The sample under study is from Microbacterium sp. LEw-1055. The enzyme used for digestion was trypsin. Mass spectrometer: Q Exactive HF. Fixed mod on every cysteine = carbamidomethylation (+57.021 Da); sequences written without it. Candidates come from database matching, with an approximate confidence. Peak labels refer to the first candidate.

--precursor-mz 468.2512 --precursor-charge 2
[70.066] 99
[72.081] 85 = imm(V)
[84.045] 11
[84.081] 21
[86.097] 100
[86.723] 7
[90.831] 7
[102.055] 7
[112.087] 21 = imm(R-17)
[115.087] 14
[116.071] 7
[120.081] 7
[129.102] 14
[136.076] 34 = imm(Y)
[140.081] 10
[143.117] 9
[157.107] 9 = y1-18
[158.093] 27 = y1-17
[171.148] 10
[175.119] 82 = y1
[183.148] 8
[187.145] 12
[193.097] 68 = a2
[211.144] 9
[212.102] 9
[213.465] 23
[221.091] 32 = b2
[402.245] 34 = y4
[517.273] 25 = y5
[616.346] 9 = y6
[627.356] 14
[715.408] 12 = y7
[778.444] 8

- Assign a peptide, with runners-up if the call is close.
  {"GYVVDGAVR": 0.99}